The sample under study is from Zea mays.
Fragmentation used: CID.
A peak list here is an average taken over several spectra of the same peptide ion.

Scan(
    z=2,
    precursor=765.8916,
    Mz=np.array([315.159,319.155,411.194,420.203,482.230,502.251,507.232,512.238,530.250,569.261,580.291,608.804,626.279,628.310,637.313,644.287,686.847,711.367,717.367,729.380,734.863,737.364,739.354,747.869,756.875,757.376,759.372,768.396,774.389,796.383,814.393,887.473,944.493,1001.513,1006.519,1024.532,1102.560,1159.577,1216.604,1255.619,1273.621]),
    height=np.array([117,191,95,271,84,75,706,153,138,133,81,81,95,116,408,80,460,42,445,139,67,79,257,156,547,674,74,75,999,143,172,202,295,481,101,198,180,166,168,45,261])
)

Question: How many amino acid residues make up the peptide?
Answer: Length: 18 residues.

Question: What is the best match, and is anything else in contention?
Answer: GTVGGGTGGLGPISTN[+0.9840]GK
Confidence: 0.99

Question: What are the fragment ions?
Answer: {"b4": 315.16, "y3": 319.16, "b6-H2O": 411.19, "y4": 420.20, "a7": 502.25, "y5": 507.23, "b7-H2O": 512.24, "b7": 530.25, "b8-H2O": 569.26, "y13^2": 580.29, "y14^2": 608.80, "b9-H2O": 626.28, "y15-H2O^2": 628.31, "y15^2": 637.31, "b9": 644.29, "y16^2": 686.85, "y7": 717.37, "a10": 729.38, "y17^2": 737.36, "parent-H2O^2": 756.88, "b10": 757.38, "y8": 774.39, "b11-H2O": 796.38, "b11": 814.39, "y9": 887.47, "y10": 944.49, "y11": 1001.51, "b13-H2O": 1006.52, "b13": 1024.53, "y12": 1102.56, "y13": 1159.58, "y14": 1216.60, "y15-H2O": 1255.62, "y15": 1273.62}